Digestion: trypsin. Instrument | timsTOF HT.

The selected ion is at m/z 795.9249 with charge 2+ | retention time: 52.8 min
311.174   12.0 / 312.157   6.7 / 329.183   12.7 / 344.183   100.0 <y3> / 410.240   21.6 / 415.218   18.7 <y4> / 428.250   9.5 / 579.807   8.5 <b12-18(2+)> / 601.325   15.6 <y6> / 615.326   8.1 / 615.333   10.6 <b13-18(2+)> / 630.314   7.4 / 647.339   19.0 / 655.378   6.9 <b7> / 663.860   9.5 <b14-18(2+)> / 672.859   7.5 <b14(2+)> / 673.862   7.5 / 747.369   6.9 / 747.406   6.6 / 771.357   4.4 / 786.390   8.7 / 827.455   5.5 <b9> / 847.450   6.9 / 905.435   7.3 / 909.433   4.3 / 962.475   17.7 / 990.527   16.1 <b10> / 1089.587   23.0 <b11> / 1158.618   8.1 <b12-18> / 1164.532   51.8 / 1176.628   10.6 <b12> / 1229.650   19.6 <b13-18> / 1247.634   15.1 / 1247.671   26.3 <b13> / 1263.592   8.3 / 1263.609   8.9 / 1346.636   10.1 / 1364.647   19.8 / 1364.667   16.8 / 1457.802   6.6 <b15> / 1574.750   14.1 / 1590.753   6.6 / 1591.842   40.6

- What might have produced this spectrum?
  1. LTKPAGSTAYVSAPID	very strong